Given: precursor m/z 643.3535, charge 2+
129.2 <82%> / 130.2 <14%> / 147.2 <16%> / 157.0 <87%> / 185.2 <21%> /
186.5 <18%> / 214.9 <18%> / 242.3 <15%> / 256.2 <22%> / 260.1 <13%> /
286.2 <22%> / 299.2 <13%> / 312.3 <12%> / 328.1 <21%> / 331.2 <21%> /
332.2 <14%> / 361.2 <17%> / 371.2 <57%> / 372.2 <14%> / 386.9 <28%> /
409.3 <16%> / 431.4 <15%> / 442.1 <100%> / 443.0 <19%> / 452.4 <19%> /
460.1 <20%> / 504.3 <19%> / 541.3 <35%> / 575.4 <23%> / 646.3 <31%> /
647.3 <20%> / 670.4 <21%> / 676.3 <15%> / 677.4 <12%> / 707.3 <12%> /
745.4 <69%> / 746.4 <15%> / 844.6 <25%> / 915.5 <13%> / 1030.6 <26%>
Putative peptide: (+43.01)-IVDAVVADEAIK (90%)
Modified residues: carbamylation on the N-terminus
Elemental formula: C56H96N14O20
Theoretical neutral mass: 1284.6925 Da
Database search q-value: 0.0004
Residues whose order the peaks leave open: none
Peak assignments: {"a1 or y1-H2O": 129.2, "y1": 147.2, "b1": 157.0, "y2-H2O": 242.3, "b2": 256.2, "y2": 260.1, "y3": 331.2, "b3": 371.2, "b3 iso1": 372.2, "b4": 442.1, "b4 iso1": 443.0, "y4": 460.1, "b5": 541.3, "y5": 575.4, "y6": 646.3, "y7": 745.4, "y7 iso1": 746.4, "y8": 844.6, "y9": 915.5, "y10": 1030.6}

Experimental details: Material from Methylorubrum extorquens PA1 was analysed. The sample: strain: PA1; material: bacterial cells. The peptides result from digestion with trypsin. Acquired on Orbitrap Fusion with HCD. Fragments were measured at unit resolution, so match them within 0.5 m/z.